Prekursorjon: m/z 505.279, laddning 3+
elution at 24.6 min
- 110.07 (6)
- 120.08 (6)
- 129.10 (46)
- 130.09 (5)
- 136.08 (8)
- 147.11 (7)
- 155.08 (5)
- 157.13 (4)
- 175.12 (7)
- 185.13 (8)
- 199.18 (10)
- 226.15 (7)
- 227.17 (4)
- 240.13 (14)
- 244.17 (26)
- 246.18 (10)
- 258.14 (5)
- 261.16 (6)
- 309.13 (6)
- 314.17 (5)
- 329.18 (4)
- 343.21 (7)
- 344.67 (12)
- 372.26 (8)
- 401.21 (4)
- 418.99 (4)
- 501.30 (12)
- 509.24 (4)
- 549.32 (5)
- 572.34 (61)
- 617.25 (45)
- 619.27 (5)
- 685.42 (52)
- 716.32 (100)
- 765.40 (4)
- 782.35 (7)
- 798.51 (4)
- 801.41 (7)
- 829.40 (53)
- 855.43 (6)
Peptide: TDREDVIIAEKPK (99%)
Share of listed intensity explained: 84% | Bonds covered: 8 of 12 | Precursor neutral mass: 1512.815 Da
Fragment assignments: 129.10: y1-H2O, 130.09: y1-NH3, 147.11: y1, 157.13: internal IA-CO, 185.13: internal IA, 199.18: internal II-CO, 226.15: y2-H2O, 227.17: internal II, 240.13: internal EK-H2O, 244.17: y2, 258.14: internal EK, 309.13: b5(2+), 314.17: internal IAE, 329.18: internal AEK, 343.21: y6(2+), 372.26: y3, 501.30: y4, 572.34: y5, 617.25: b5, 685.42: y6, 716.32: b6, 798.51: y7, 801.41: a7, 829.40: b7

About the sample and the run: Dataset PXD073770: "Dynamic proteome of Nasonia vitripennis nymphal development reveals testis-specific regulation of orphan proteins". The biological source of the sample is Nasonia vitripennis. Peptides were generated by digestion with trypsin. Spectra were acquired on Q Exactive HF.